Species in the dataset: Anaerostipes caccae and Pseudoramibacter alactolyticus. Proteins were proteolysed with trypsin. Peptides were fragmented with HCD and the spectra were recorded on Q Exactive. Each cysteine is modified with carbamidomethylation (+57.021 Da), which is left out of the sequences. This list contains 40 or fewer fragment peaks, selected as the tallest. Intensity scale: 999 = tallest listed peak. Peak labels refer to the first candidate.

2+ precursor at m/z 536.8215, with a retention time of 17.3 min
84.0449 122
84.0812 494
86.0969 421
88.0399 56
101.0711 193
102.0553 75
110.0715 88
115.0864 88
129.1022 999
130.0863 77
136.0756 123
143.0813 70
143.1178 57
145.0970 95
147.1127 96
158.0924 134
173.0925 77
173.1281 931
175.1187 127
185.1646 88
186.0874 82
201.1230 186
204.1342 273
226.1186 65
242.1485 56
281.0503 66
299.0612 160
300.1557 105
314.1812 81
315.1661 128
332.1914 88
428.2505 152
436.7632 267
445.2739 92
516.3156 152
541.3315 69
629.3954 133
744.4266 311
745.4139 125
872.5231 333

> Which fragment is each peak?
84.0449 Q-NH3 immonium, 84.0812 K-NH3 immonium, 86.0969 L/I immonium, 88.0399 D immonium, 101.0711 Q immonium, 129.1022 y1-H2O, 130.0863 y1-NH3, 147.1127 y1, 158.0924 int(QG-CO), 173.1281 a2, 186.0874 int(QG), 201.1230 b2, 204.1342 y2, 242.1485 int(LQ), 300.1557 int(DIA), 314.1812 y3-H2O, 315.1661 y3-NH3, 332.1914 y3, 428.2505 y4-NH3, 436.7632 y8(2+), 445.2739 y4, 516.3156 y5, 629.3954 y6, 744.4266 y7, 872.5231 y8

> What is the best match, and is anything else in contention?
TVKDIALQGK
Match confidence: 0.99